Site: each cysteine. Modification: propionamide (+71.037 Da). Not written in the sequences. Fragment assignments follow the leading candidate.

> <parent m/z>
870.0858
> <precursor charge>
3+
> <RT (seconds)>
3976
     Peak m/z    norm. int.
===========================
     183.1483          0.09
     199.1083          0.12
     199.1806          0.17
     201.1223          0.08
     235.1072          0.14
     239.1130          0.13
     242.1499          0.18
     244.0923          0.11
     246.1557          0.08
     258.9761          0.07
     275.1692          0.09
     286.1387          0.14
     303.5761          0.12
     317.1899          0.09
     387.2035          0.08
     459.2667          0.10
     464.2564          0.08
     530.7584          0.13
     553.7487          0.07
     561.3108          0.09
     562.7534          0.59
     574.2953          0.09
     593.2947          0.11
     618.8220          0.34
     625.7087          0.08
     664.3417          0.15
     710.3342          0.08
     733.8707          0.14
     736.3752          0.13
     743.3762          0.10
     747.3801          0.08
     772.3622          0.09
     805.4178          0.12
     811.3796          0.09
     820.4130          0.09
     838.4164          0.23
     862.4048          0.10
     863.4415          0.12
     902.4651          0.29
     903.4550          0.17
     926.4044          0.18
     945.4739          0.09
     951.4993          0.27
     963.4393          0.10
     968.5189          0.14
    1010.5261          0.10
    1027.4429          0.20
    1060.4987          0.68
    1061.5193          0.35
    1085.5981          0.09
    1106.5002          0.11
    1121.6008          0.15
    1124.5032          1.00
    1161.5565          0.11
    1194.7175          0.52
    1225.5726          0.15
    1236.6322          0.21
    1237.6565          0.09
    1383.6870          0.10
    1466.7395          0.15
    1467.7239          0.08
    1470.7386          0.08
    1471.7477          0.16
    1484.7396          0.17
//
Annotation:
246.1557: y2 +AR
317.1899: y3 +A
464.2564: y4 +F
593.2947: y5 +E
664.3417: y6 +A
811.3796: y7 +M(ox)
926.4044: y8 +D
1027.4429: y9 +T
1124.5032: y10 +P
562.7534: y10++
1225.5726: y11 +T
1121.6008: b11
561.3108: b11++
1236.6322: b12 +D
618.8220: b12++
1383.6870: b13 +F
1484.7396: b14 +T
747.3801: y7-CH4SO
1060.4987: y10-CH4SO
1106.5002: y10-H2O
530.7584: y10-CH4SO++
553.7487: y10-H2O++
1161.5565: y11-CH4SO
862.4048: b9-H2O
1466.7395: b14-H2O
1467.7239: b14-NH3
733.8707: b14-H2O++
199.1083: internal TP
235.1072: internal AY
Peptide call: TP(ox)FGAYGGLLKDFTPTDM(ox)AEFAAR
Confidence in the match: very weak, 25%

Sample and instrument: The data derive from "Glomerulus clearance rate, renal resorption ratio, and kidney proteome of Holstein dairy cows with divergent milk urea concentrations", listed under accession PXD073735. The sample was obtained from Bos taurus. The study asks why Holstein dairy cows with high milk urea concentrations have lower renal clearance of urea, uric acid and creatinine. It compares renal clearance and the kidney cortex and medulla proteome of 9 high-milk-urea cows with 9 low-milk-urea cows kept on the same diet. Conditions of this sample: strain: German Holstein; material: kidney cortex and medulla; medium: total mixed ration, 15% crude protein. Digestion enzyme: trypsin. MS/MS acquired on Q Exactive HF.